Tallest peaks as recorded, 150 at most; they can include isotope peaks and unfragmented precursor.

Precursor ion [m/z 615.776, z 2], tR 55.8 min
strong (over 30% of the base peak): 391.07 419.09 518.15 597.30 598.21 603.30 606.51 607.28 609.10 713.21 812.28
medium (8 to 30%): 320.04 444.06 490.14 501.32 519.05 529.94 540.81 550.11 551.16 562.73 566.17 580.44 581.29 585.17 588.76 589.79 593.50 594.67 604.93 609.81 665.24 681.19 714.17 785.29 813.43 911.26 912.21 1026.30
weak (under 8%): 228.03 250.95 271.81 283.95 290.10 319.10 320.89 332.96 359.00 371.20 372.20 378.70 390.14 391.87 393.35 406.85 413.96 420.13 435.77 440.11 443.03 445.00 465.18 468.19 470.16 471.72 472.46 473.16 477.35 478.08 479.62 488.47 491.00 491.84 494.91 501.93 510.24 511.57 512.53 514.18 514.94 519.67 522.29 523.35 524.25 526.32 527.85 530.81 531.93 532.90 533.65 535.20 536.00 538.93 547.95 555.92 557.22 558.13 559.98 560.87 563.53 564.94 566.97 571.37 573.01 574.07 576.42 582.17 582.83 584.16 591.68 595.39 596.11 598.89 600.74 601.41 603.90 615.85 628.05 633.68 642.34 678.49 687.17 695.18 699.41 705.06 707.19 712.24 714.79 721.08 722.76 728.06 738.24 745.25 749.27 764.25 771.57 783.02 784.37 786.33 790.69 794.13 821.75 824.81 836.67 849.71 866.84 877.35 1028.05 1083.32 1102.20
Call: FGDVVYC(+57.02)AN(+0.98)GK (95%)
Modifications: carbamidomethylation on C7 and deamidation on N9 | Molecular formula: C54H79N13O18S | Share of listed intensity explained: 39% | Cleavages seen: 7 of 10 | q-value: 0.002
Fragment ions:
y3	319.10
b3	320.04
y4	390.14
a4	391.07
b4	419.09
b4 M+1	420.13
a5	490.14
b5	518.15
b5 M+1	519.05
y5	550.11
prec-H2O^2	606.51
b6	681.19
y6	713.21
y6 M+1	714.17
y7	812.28
y7 M+1	813.43
y8	911.26
b8	912.21
y9	1026.30

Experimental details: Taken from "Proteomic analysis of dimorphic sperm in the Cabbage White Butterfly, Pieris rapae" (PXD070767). Sample from Pieris rapae rapae. Experimental condition: health: wild-caught adult male. Digestion enzyme: trypsin. Setup: Orbitrap Fusion Lumos, CID. MS2 resolution: low (0.5 m/z tolerance).